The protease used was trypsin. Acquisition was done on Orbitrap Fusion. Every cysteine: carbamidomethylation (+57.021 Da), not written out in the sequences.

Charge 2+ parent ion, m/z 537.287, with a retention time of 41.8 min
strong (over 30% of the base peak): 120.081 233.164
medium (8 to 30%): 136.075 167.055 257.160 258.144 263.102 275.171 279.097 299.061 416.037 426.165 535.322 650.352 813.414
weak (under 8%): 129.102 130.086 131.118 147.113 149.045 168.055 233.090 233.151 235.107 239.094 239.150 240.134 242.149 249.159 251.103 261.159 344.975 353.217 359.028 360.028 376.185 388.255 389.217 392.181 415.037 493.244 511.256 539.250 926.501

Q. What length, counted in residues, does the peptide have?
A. Residues: 8.

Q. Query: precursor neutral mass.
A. Subtract 1.00728 from the m/z and multiply the result by 2: 1072.559 Da.

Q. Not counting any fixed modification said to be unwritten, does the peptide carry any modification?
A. No reportable modification.

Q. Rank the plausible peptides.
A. FLYDFLQK [firm, 99%]

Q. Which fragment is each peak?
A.
120.081  imm F
233.164  a2
426.165  internal-YDF
813.414  y6
279.097  internal-YD
258.144  y2-NH3
136.075  imm Y
535.322  y4
257.160  y2-H2O
650.352  y5
275.171  y2
263.102  internal-DF
261.159  b2
388.255  y3
539.250  b4
376.185  internal-DFL
392.181  internal-LYD
242.149  internal-LQ
129.102  y1-H2O
147.113  y1
511.256  a4
235.107  internal-DF-CO
130.086  y1-NH3
926.501  y7
251.103  internal-YD-CO
389.217  internal-FLQ

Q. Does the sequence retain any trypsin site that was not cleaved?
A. The peptide contains none.